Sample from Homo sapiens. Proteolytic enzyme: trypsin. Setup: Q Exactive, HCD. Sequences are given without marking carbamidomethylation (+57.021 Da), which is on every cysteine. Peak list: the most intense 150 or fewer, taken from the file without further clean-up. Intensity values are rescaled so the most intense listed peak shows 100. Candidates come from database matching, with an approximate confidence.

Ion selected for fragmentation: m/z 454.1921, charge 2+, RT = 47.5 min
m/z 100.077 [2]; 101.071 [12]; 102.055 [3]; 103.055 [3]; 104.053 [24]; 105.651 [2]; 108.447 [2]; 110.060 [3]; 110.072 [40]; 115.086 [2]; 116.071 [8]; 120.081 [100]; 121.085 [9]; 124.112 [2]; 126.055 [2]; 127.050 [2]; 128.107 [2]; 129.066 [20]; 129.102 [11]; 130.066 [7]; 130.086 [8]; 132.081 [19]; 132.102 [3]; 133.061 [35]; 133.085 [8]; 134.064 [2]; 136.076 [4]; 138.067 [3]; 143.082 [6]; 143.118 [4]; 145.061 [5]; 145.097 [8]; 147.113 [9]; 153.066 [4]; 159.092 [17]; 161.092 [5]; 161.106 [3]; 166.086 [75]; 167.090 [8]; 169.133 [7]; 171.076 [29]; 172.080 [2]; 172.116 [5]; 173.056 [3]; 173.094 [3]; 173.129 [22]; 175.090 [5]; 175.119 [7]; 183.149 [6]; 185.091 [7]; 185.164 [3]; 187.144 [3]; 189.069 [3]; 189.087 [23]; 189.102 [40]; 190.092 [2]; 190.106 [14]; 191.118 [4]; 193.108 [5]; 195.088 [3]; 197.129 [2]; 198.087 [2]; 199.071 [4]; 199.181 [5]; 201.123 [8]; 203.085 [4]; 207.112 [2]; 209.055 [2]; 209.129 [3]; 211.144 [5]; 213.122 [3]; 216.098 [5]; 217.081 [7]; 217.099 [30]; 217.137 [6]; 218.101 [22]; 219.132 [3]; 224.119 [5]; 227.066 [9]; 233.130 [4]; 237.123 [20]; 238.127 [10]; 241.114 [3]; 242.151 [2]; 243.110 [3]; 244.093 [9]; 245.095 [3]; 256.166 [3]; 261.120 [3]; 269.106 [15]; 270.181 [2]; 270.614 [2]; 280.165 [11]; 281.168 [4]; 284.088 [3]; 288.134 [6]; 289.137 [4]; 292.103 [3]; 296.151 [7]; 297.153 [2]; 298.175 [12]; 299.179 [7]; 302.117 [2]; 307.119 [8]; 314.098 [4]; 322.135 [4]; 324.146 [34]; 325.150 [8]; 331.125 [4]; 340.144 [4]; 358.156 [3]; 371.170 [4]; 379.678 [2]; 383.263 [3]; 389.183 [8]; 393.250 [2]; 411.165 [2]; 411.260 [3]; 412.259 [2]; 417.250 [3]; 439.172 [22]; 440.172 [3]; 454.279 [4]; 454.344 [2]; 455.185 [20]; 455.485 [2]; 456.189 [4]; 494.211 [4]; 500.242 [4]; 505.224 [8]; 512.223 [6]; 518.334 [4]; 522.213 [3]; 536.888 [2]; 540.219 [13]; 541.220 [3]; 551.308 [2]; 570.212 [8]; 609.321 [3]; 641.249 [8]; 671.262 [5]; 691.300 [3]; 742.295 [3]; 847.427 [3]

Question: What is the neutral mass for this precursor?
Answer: It comes to 906.370 Da, via (m/z − 1.00728) × 2.

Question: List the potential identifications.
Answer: TDWHMAF, 90%

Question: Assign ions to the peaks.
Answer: M immonium (104.053), H immonium (110.072), F immonium (120.081), F immonium M+1 (121.085), W immonium (159.092), y1 (166.086), y1 M+1 (167.090), a2 (189.087), a2 M+1 (190.092), b2-H2O (199.071), b2 (217.081), y2 (237.123), b4++ (270.614), internal HMA (340.144), internal DWH (439.172), internal DWH M+1 (440.172), internal WHM (455.185), internal WHM M+1 (456.189), y4 (505.224), a4 (512.223), b4-H2O (522.213), b4 (540.219), b4 M+1 (541.220), internal DWHM (570.212), b5 (671.262), y5 (691.300), b6 (742.295)

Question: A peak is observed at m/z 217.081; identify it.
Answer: The annotation at m/z 217.081 is b2, which stands for the first 2 residues (TD), charge 1+.

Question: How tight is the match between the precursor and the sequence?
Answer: Referenced to the computed m/z of 454.1920, the error is +0.2 ppm.